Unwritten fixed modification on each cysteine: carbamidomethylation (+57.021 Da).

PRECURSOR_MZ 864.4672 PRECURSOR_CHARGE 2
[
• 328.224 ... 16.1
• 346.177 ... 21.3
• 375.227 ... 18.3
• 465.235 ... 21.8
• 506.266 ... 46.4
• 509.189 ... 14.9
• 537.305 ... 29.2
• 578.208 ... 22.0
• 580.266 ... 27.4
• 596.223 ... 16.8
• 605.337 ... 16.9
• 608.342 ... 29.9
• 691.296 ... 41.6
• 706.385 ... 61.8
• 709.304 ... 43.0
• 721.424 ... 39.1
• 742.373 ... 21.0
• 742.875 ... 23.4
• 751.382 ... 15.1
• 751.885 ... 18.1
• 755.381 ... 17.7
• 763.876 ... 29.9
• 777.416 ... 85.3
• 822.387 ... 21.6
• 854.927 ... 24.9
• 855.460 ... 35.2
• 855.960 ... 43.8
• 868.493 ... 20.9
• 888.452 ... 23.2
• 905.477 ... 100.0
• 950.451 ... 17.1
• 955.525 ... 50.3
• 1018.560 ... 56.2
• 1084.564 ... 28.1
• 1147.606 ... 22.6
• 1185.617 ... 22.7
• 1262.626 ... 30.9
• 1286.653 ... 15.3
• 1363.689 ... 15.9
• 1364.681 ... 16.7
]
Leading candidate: ILTNTTESFLAFTAAK, 0.99
Chemical formula: C79H126N18O25; Theoretical neutral mass: 1726.9142 Da; Bond coverage: 10 of 15; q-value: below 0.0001
Labelled peaks:
328.224 b3
537.305 y5
608.342 y6
721.424 y7
742.373 y14-H2O^2
742.875 y14-NH3^2
751.382 y14^2
751.885 y14^2 M+1
855.460 prec-H2O^2
855.960 prec-NH3^2
868.493 y8
955.525 y9
1084.564 y10
1185.617 y11
1286.653 y12
Looks chimeric with: LSYTDELQATVMEVK (2+), giving y3 375.227, b4 465.235, y4 506.266, b5 580.266, y5 605.337, y6 706.385, b6 709.304, y7 777.416, b7 822.387, y8 905.477, b8 950.451, y9 1018.560, y10 1147.606, y11 1262.626

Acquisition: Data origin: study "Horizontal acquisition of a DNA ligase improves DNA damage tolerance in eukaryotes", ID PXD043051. The sample is from Adineta vaga. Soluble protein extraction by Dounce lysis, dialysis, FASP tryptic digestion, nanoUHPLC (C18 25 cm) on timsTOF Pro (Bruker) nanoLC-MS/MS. Recorded for this sample: material: whole animal soluble protein extract. Digestion of the proteins employed trypsin. Spectrometer: timsTOF Pro.